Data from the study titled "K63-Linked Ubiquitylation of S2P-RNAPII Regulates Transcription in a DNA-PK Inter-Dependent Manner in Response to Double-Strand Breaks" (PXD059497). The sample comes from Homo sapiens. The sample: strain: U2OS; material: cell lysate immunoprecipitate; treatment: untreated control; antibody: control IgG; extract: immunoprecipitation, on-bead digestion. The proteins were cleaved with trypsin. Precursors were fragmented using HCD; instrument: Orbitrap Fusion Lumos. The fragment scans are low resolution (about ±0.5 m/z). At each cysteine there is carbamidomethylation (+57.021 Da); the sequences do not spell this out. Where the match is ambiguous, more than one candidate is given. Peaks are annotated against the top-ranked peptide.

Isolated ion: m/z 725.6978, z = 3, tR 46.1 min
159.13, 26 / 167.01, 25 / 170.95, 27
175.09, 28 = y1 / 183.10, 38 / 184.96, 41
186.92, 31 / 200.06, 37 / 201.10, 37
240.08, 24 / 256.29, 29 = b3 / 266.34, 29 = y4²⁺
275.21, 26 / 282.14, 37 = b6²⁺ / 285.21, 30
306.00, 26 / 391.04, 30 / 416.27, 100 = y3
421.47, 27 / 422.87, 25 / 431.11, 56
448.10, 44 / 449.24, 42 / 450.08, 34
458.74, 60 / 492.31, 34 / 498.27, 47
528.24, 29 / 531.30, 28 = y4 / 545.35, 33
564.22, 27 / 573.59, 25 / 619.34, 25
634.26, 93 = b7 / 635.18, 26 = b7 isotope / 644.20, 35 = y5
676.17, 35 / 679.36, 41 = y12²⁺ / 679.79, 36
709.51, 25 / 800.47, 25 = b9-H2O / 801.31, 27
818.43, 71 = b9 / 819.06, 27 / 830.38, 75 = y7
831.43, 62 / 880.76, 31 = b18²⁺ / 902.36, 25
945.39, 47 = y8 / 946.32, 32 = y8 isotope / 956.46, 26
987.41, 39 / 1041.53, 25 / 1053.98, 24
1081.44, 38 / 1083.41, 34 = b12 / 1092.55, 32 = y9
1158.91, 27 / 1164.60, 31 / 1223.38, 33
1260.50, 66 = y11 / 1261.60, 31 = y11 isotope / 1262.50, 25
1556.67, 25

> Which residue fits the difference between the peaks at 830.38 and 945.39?
Measured gap 115.01 versus residue mass 115.03: a match to aspartate (D).

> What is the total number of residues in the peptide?
21 residues in total.

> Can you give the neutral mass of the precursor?
2174.072 Da. Working: subtract the proton mass 1.00728 from the m/z, then multiply by 3.

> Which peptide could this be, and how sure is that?
APSGHLAPSPPAFDGELDLQR (confidence 0.99)

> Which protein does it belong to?
Zinc finger protein 219 (ZNF219, Q9P2Y4), residues 8 to 28.

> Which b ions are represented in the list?
b3, b6, b7, b9, b12 and b18.